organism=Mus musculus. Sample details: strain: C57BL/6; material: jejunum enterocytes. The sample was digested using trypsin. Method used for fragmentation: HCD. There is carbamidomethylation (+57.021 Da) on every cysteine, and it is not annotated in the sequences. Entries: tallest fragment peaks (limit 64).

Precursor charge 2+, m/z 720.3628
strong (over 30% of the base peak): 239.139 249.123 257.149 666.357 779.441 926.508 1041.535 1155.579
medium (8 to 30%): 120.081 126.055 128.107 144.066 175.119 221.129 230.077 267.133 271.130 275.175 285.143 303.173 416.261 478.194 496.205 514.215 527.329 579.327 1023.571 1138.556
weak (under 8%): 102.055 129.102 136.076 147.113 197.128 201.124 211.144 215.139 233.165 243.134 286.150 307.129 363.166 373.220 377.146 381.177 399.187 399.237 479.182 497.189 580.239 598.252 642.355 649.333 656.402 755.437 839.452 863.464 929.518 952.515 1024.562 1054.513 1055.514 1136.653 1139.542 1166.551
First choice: (+42.01)-ELNDFISYLQR
Est. probability: 0.60
Competing matches: n/a
What each peak is:
E immonium 102.06
F immonium 120.08
Y immonium 136.08
a1 144.07
y1 175.12
internal IS 201.12
internal ND 230.08
a2 257.15
b2-18 267.13
b2 285.14
y2-17 286.15
y2 303.17
internal NDF 377.15
b3-18 381.18
b3 399.19
y3-17 399.24
y3 416.26
b4-18 496.21
b4-17 497.19
b4 514.22
y4 579.33
y5-17 649.33
y5 666.36
y6 779.44
y7 926.51
y8 1041.54
y9-17 1138.56
y9 1155.58